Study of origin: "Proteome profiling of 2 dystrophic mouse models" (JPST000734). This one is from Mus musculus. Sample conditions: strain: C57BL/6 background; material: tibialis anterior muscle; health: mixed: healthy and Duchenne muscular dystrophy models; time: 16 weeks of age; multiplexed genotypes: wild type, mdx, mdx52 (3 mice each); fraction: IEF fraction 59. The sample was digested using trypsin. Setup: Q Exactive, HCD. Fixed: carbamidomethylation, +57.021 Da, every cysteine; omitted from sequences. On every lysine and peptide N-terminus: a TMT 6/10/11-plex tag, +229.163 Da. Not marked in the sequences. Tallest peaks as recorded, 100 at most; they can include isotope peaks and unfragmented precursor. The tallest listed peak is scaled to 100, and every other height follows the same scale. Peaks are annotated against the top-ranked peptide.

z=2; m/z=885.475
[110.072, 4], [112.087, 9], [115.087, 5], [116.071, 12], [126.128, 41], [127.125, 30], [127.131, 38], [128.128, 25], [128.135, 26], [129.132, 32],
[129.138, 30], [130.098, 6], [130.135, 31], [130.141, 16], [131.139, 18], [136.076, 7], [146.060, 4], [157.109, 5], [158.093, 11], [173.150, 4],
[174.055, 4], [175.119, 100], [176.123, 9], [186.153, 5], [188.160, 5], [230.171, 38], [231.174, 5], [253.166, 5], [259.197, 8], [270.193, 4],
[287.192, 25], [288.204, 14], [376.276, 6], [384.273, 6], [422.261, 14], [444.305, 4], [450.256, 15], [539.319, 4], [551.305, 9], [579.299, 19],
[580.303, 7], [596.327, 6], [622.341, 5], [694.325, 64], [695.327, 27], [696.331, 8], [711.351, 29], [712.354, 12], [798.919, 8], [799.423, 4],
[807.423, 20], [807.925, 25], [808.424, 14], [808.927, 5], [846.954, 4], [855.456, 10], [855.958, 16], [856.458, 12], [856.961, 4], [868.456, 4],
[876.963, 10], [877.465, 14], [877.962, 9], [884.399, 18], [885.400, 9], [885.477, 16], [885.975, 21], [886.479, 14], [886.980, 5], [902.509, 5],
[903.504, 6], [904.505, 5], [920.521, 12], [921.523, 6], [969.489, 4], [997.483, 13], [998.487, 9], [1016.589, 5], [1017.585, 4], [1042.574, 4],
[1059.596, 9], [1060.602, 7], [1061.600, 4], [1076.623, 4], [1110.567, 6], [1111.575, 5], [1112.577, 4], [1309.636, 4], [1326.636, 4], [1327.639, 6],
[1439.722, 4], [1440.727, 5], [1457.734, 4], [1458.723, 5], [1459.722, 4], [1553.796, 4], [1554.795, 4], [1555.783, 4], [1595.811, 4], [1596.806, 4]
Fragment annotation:
175.119,y(1)+
444.305,y(3)+
1076.623,y(8)+
596.327,y(9)++
287.192,b(1)+
450.256,b(2)+
579.299,b(3)+
694.325,b(4)+
997.483,b(6)+
1110.567,b(7)+
1326.636,b(9)+
1439.722,b(10)+
157.109,y(1)-H2O+
158.093,y(1)-NH3+
1059.596,y(8)-NH3+
259.197,a(1)+
422.261,a(2)+
551.305,a(3)+
969.489,a(6)+
876.963,p-NH3++
885.477,p++
270.193,int. IR
112.087,immonium R-NH3
136.076,immonium Y
230.171,whole tag
126.128,reporter
127.125,reporter
127.131,reporter
128.128,reporter
128.135,reporter
129.132,reporter
129.138,reporter
130.135,reporter
130.141,reporter
131.139,reporter
176.123,y(1)+ isotope
231.174,whole tag isotope
580.303,b(3)+ isotope
695.327,b(4)+ isotope
696.331,b(4)+ 2nd isotope
877.465,p-NH3++ isotope
877.962,p-NH3++ 2nd isotope
885.975,p++ isotope
886.479,p++ 2nd isotope
886.980,p++ 3rd isotope
998.487,b(6)+ isotope
1060.602,y(8)-NH3+ isotope
1061.600,y(8)-NH3+ 2nd isotope
1111.575,b(7)+ isotope
1112.577,b(7)+ 2nd isotope
1327.639,b(9)+ isotope
1440.727,b(10)+ isotope
Possible peptides: {"GYEDW(kyn)LLSEIRR": "90%"}
Mods: oxidation to kynurenine on W5; Formula: C76[13C]4H125N20[15N]O24; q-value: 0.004; Source protein: Alpha-actinin-3 (Actn3, O88990); Location: 390-401; Taxon: Mus musculus; Residues the ladder does not order: W5-L6, S8-E9